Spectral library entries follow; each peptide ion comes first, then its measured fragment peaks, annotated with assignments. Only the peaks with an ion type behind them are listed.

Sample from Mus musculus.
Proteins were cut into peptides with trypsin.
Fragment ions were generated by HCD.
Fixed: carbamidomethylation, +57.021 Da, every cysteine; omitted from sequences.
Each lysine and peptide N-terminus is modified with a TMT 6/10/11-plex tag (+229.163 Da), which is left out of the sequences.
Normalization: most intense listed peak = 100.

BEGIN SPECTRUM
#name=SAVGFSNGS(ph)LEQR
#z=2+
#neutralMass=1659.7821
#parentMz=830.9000
mass: 1260.639 height: 10 annotation: b11-H3PO4
mass: 1246.618 height: 10 annotation: y12-H3PO4
mass: 1175.581 height: 13 annotation: y11-H3PO4
mass: 1076.515 height: 27 annotation: y10-H3PO4
mass: 1018.518 height: 6 annotation: b9-H3PO4
mass: 892.471 height: 8 annotation: b7
mass: 874.460 height: 2 annotation: b7-H2O
mass: 872.424 height: 6 annotation: y8-H3PO4
mass: 785.390 height: 3 annotation: y7-H3PO4
mass: 781.911 height: 100 annotation: prec-H3PO4 2+
mass: 778.429 height: 9 annotation: b6
mass: 691.399 height: 17 annotation: b5
mass: 671.349 height: 6 annotation: y6-H3PO4
mass: 663.405 height: 7 annotation: a5
mass: 545.306 height: 6 annotation: y4
mass: 544.331 height: 15 annotation: b4
mass: 487.309 height: 23 annotation: b3
mass: 459.314 height: 11 annotation: a3
mass: 432.221 height: 3 annotation: y3
mass: 388.240 height: 40 annotation: b2
mass: 360.245 height: 17 annotation: a2
mass: 317.203 height: 31 annotation: b1
mass: 303.178 height: 38 annotation: y2
mass: 289.207 height: 14 annotation: a1
mass: 286.152 height: 10 annotation: y2-NH3
mass: 230.171 height: 65 annotation: intact tag
mass: 175.119 height: 31 annotation: y1
mass: 158.093 height: 4 annotation: y1-NH3
mass: 120.081 height: 3 annotation: imm F
mass: 112.088 height: 7 annotation: imm R-NH3
mass: 101.072 height: 5 annotation: imm Q
END SPECTRUM
ID confidence: secure

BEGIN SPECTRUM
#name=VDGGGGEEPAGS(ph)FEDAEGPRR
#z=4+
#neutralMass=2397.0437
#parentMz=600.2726
mass: 930.436 height: 9 annotation: b8
mass: 801.396 height: 68 annotation: b7
mass: 773.403 height: 27 annotation: a7
mass: 685.828 height: 93 annotation: y13-H3PO4 2+
mass: 685.375 height: 6 annotation: y6
mass: 672.353 height: 70 annotation: b6
mass: 668.348 height: 15 annotation: y6-NH3
mass: 644.359 height: 16 annotation: a6
mass: 637.301 height: 77 annotation: y12-H3PO4 2+
mass: 615.331 height: 42 annotation: b5
mass: 587.337 height: 8 annotation: a5
mass: 573.273 height: 15 annotation: y10-H3PO4 2+
mass: 558.312 height: 32 annotation: b4
mass: 538.761 height: 15 annotation: y9 2+
mass: 501.288 height: 14 annotation: b3
mass: 485.295 height: 19 annotation: y4
mass: 468.268 height: 18 annotation: y4-NH3
mass: 444.265 height: 32 annotation: b2
mass: 400.707 height: 14 annotation: y7 2+
mass: 343.191 height: 37 annotation: y6 2+
mass: 329.239 height: 19 annotation: b1
mass: 301.244 height: 14 annotation: a1
mass: 243.152 height: 8 annotation: y4 2+
mass: 230.171 height: 60 annotation: intact tag
mass: 187.072 height: 22 annotation: GE internal
mass: 175.119 height: 43 annotation: y1
mass: 169.097 height: 19 annotation: PA internal
mass: 159.076 height: 6 annotation: GE-CO internal
mass: 141.102 height: 29 annotation: PA-CO internal
mass: 120.081 height: 16 annotation: imm F
mass: 112.088 height: 15 annotation: imm R-NH3
mass: 102.056 height: 100 annotation: imm E
END SPECTRUM
ID confidence: secure

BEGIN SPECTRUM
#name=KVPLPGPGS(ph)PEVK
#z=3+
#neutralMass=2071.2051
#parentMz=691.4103
mass: 1078.609 height: 33 annotation: y9-H3PO4
mass: 1050.713 height: 8 annotation: b6
mass: 981.551 height: 8 annotation: y8-H3PO4
mass: 896.635 height: 46 annotation: b4
mass: 868.640 height: 34 annotation: a4
mass: 770.470 height: 8 annotation: y5-H3PO4
mass: 701.442 height: 59 annotation: y4
mass: 686.498 height: 26 annotation: b2
mass: 637.407 height: 32 annotation: b9-H3PO4 2+
mass: 604.387 height: 8 annotation: y3
mass: 587.430 height: 45 annotation: b1
mass: 559.430 height: 9 annotation: a1
mass: 539.810 height: 8 annotation: y9-H3PO4 2+
mass: 525.859 height: 24 annotation: b6 2+
mass: 475.346 height: 37 annotation: y2
mass: 448.822 height: 80 annotation: b4 2+
mass: 392.280 height: 23 annotation: b3 2+
mass: 385.734 height: 14 annotation: y5-H3PO4 2+
mass: 376.276 height: 54 annotation: y1
mass: 343.753 height: 84 annotation: b2 2+
mass: 294.219 height: 31 annotation: b1 2+
mass: 230.171 height: 100 annotation: intact tag
mass: 102.056 height: 12 annotation: imm E
END SPECTRUM
ID confidence: secure

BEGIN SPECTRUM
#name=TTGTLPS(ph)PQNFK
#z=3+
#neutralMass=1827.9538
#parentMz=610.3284
mass: 869.496 height: 6 annotation: b7-H3PO4
mass: 862.501 height: 4 annotation: y5
mass: 765.447 height: 20 annotation: y4
mass: 748.421 height: 27 annotation: y4-NH3
mass: 747.438 height: 3 annotation: y4-H2O
mass: 703.421 height: 50 annotation: b5
mass: 685.410 height: 12 annotation: b5-H2O
mass: 675.426 height: 32 annotation: a5
mass: 637.389 height: 48 annotation: y3
mass: 620.363 height: 9 annotation: y3-NH3
mass: 590.336 height: 100 annotation: b4
mass: 572.326 height: 20 annotation: b4-H2O
mass: 562.342 height: 35 annotation: a4
mass: 523.346 height: 35 annotation: y2
mass: 489.289 height: 22 annotation: b3
mass: 461.294 height: 2 annotation: a3
mass: 432.267 height: 7 annotation: b2
mass: 431.754 height: 4 annotation: y5 2+
mass: 423.240 height: 3 annotation: y5-NH3 2+
mass: 404.271 height: 2 annotation: a2
mass: 376.277 height: 39 annotation: y1
mass: 340.163 height: 2 annotation: PQN internal
mass: 331.219 height: 10 annotation: b1
mass: 303.224 height: 2 annotation: a1
mass: 265.059 height: 5 annotation: PS(ph) internal
mass: 230.171 height: 31 annotation: intact tag
mass: 226.119 height: 5 annotation: PQ internal
mass: 198.124 height: 2 annotation: PQ-CO internal
mass: 120.081 height: 3 annotation: imm F
END SPECTRUM
ID confidence: secure

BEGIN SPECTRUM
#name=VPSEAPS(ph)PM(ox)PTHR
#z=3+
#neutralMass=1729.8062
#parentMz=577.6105
mass: 920.441 height: 5 annotation: y8-H3PO4
mass: 879.475 height: 4 annotation: b7-H3PO4
mass: 754.369 height: 5 annotation: y6
mass: 713.405 height: 43 annotation: b5
mass: 690.370 height: 12 annotation: y6-CH4SO
mass: 685.410 height: 13 annotation: a5
mass: 657.314 height: 14 annotation: y5
mass: 642.367 height: 82 annotation: b4
mass: 614.372 height: 23 annotation: a4
mass: 593.317 height: 13 annotation: y5-CH4SO
mass: 513.327 height: 20 annotation: b3
mass: 510.280 height: 94 annotation: y4
mass: 495.315 height: 12 annotation: b3-H2O
mass: 493.252 height: 4 annotation: y4-NH3
mass: 492.270 height: 5 annotation: y4-H2O
mass: 413.226 height: 4 annotation: y3
mass: 377.687 height: 5 annotation: y6 2+
mass: 329.239 height: 100 annotation: b1
mass: 314.136 height: 5 annotation: PSE internal
mass: 312.178 height: 7 annotation: y2
mass: 301.245 height: 41 annotation: a1
mass: 296.126 height: 6 annotation: PSE-H2O internal
mass: 295.153 height: 6 annotation: y2-NH3
mass: 245.096 height: 6 annotation: PM(ox) internal
mass: 230.171 height: 39 annotation: intact tag
mass: 175.119 height: 32 annotation: y1
mass: 110.072 height: 11 annotation: imm H
mass: 102.056 height: 19 annotation: imm E
END SPECTRUM
ID confidence: secure